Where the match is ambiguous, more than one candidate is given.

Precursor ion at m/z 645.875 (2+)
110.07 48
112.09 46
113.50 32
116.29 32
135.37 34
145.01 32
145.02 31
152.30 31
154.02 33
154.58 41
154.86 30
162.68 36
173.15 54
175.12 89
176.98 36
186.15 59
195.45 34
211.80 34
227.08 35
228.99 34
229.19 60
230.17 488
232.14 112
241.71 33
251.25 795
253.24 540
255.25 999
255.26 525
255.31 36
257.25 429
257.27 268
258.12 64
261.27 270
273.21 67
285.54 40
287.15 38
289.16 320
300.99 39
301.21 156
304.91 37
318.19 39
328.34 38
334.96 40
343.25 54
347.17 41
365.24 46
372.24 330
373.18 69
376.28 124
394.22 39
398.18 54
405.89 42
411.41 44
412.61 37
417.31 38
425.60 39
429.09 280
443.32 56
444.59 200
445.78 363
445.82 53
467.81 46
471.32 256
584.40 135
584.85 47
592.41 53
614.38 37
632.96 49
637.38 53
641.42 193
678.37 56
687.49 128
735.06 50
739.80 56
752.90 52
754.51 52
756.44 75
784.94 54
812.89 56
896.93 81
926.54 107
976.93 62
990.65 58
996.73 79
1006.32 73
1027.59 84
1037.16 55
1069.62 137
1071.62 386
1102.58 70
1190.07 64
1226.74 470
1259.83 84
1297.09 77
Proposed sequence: [TMT6plex]-AAVIGLGTM[Oxidation]GR 90%
Mods: a TMT 6/10/11-plex tag on the N-terminus and oxidation on M9
Molecular formula: C52[13C]4H100N15[15N]O16S
Calculated mass: 1289.7328 Da
Share of listed intensity explained: 19%
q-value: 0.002
What each peak is: 230.17 = intact tag | 372.24 = b2 | 471.32 = b3 | 641.42 = b5 | 301.21 = b1 | 584.40 = b4 | 232.14 = y2 | 926.54 = y10-CH4SO | 175.12 = y1 | 756.44 = y8-CH4SO | 273.21 = a1 | 443.32 = a3 | 754.51 = b6 | 112.09 = Imm-R-NH3

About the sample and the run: Material from Cyprinodon variegatus was analysed. Sample conditions: run type: fraction series; material: liver; sex: male; TMT mix: 5 ethinyl estradiol 100 ng/L pools and 5 solvent control (DMSO) pools; time: 7 days exposure. The peptides come from proteins digested with trypsin. The peptides were measured on LTQ Orbitrap Elite.